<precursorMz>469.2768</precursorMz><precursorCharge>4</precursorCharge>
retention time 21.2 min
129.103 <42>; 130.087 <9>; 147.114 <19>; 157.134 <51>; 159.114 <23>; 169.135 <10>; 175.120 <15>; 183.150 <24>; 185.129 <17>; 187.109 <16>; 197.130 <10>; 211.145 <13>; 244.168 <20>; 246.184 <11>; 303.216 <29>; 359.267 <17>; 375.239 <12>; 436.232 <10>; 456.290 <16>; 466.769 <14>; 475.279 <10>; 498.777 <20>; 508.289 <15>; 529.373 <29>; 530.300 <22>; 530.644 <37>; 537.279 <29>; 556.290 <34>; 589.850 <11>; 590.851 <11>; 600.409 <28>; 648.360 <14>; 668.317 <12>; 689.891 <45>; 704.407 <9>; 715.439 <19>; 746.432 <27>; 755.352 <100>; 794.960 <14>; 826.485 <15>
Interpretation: VSVPLAELRPVPEDKPK
Confidence: probable
Molecular formula: C85H144N22O25; Matched intensity: 26%; Backbone bonds with an ion: 7 of 16; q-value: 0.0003; Protein: Endonuclease MutS2 (mutS2, A0A8S0XAJ9); Position in protein: 675-691; Taxon: Acididesulfobacillus acetoxydans; Precursor neutral mass: 1873.078 Da; Order taken from the database: V1-S2, A6-E7, L8-K15
Ions assigned:
* 147.114 = y1
* 244.168 = y2
* 589.850 = y10++
* 689.891 = y12++
* 746.432 = y13++
* 794.960 = y14++
* 187.109 = b2
* 129.103 = y1-H2O
* 130.087 = y1-NH3
* 159.114 = a2
Apparently also in the isolation window: EKHIPVVEQTDAGLLVK, 4+, precursor 469.77. Ions: y2 246.184, y3 359.267, b4 508.289, y5 529.373, y6 600.409, b6 704.407, y7 715.439

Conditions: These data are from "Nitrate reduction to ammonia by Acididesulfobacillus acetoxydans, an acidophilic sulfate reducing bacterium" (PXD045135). Organism(s): Acididesulfobacillus acetoxydans. Experimental condition: strain: DSM 29876; material: cells; medium: anoxic basal medium with glycerol and yeast extract; time: mid-exponential phase; treatment: sulfate as electron acceptor (20 mM sulfate). Proteolysis: trypsin. Instrument used: Orbitrap Exploris 480. Fragmentation used: HCD.